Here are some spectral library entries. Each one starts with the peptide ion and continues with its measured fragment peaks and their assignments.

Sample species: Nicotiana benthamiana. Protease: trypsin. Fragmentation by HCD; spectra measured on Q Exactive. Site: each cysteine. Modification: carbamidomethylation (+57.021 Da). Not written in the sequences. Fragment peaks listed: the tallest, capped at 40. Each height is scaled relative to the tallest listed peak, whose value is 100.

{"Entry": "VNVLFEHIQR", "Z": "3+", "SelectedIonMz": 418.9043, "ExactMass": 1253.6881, "Mz": [159.091,169.097,175.119,178.053,179.037,185.165,186.123,187.107,197.090,200.139,201.123,214.118,215.103,215.139,233.165,235.118,266.140,268.165,274.121,275.207,277.163,303.177,373.190,409.225,415.219,416.261,457.751,471.761,524.260,553.320,559.268,581.311,599.389,600.373,623.331,669.336,680.382,682.363,829.430,942.514], "rel_int": [31,41,62,27,21,21,56,70,18,21,23,58,20,35,20,23,29,16,38,20,29,19,56,15,42,27,24,34,53,67,24,25,25,23,84,30,30,57,100,53], "ann": ["","","y1+","","","","a2+","","b2-NH3+","","","b2+","","","","","","","","","y4++","y2+","","","y6++","y3+","","y7++","","y4+","","","","","","","","y5+","y6+","y7+"]}
How sure: very high

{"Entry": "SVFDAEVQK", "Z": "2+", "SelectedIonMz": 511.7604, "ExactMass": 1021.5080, "Mz": [154.097,155.081,158.093,159.113,175.119,176.106,187.107,197.128,215.138,221.128,226.118,235.117,257.161,258.143,263.102,266.113,271.176,275.171,316.112,347.167,374.239,418.203,463.180,472.230,502.794,503.293,505.234,555.786,574.321,592.265,594.325,641.365,661.841,689.345,709.896,758.422,765.382,818.413,827.430,836.414], "rel_int": [7,14,11,100,46,8,20,8,7,61,8,9,6,11,8,8,22,11,9,11,11,16,10,7,7,8,8,6,24,10,7,10,8,25,8,9,7,7,7,52], "ann": ["","","","a2+","","","b2+","","","","","","y2-H2O+","y2-NH3+","int(FD)","","","y2+","int(DAE)","","y3+","","int(FDAE)","","","","","","y5+","","","","","y6+","","","","","","y7+"]}
How sure: very high

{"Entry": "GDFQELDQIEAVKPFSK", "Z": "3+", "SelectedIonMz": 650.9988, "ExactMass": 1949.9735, "Mz": [165.102,169.097,175.119,191.118,200.139,234.143,241.081,244.093,274.119,276.134,319.139,340.150,357.176,396.224,460.251,468.207,478.265,486.219,495.292,561.298,565.316,606.360,626.326,631.342,662.345,687.885,705.426,741.351,743.402,752.405,761.415,776.466,807.923,890.460,905.507,969.450,1018.587,1075.587,1236.588,1261.680], "rel_int": [26,21,33,25,17,14,15,33,14,42,15,14,33,26,67,15,100,21,19,56,25,45,15,37,99,26,25,25,15,42,35,47,39,25,96,18,33,23,15,17], "ann": ["","","","","","y2+","","int(DQ)","","int(FQ)","","","int(LDQ)","","y4-H2O+","","y4+","int(QELD)","","","y10-NH3++","y5+","","y11++","","y12++","y6+","","y13-H2O++","y13++","","y7+","y14-NH3++","","y8+","","y9+","","","y11+"]}
How sure: very high

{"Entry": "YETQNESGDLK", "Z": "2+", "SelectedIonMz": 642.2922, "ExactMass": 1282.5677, "Mz": [175.119,185.165,201.124,204.135,213.160,230.114,244.094,246.156,260.197,265.119,293.113,318.178,402.187,431.261,432.246,503.172,519.277,524.264,633.307,633.812,646.315,648.323,732.317,733.337,734.350,762.364,803.369,804.357,820.379,821.383,873.398,890.418,907.414,908.414,991.471,995.452,1082.485,1083.472,1103.491,1169.496], "rel_int": [28,9,16,13,13,19,9,26,36,97,47,34,12,46,12,9,34,16,11,24,14,19,13,20,15,59,9,9,12,16,19,19,16,19,100,11,17,12,9,14], "ann": ["","","","","","int(TQ)","int(NE)","","y2+","a2+","b2+","","","","y4+","","y5+","","","","","y6+","","","","y7+","","","","","y8-NH3+","y8+","","","y9+","","","","y10-NH3+",""]}
How sure: very high

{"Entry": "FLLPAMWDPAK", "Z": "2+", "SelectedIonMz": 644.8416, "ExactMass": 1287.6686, "Mz": [159.092,159.112,166.061,169.097,171.112,175.119,221.103,223.107,233.164,252.079,261.159,269.106,285.100,300.135,309.130,315.202,361.197,430.227,432.167,458.222,460.266,476.263,586.332,601.241,616.306,623.335,639.322,664.806,672.800,710.359,711.372,714.317,726.354,747.347,797.391,813.387,818.386,897.434,915.437,1028.519], "rel_int": [7,10,7,14,7,20,11,7,86,9,78,32,10,9,11,42,11,10,10,24,14,8,7,37,12,8,9,10,9,12,9,6,11,19,23,17,21,7,100,18], "ann": ["imm W","","","int(PA)","","","","","a2+","","b2+","","","int(PAM)","","y3+","","y4+","","y8++","","","","int(PAMWD)","y5+","","","","","","","","","y6+","","","y7+","y8-H2O+","y8+","y9+"]}
How sure: very high